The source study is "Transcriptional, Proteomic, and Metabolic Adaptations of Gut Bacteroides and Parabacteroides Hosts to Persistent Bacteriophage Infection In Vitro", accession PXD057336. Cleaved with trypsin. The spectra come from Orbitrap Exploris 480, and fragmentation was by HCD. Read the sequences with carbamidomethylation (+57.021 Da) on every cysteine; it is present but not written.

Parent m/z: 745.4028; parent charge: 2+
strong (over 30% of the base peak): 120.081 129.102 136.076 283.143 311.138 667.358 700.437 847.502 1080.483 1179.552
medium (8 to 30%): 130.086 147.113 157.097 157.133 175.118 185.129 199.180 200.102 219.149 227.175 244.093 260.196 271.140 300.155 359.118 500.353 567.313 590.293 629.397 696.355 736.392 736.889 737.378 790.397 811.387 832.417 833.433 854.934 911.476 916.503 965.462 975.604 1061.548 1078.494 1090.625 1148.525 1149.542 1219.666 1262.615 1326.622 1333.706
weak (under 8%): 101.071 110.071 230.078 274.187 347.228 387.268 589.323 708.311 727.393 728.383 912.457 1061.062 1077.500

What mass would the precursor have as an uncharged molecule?
From (m/z − 1.00728) × 2 we get 1488.791 Da.

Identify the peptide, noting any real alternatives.
GVNEDKFAEIIVR (prob. 99%)

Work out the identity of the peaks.
175.118 -> y1, 274.187 -> y2, 387.268 -> y3, 500.353 -> y4, 629.397 -> y5, 700.437 -> y6, 847.502 -> y7, 975.604 -> y8, 1090.625 -> y9, 1219.666 -> y10, 1333.706 -> y11, 667.358 -> y11^2, 157.097 -> b2, 271.140 -> b3, 129.102 -> a2, 736.392 -> parent-H2O^2, 736.889 -> parent-NH3^2, 359.118 -> int. NED, 120.081 -> imm F

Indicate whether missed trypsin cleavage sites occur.
Missed after K6; count 1.

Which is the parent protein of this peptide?
Acetyl-CoA synthetase (BT_2924, Q8A3N0, Bacteroides thetaiotaomicron), residues 637 to 649 (not unique: other genes encoding it, 14).

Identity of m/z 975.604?
The peak at m/z 975.604 is the ion y8, which here means the last 8 residues (KFAEIIVR), charge 1+.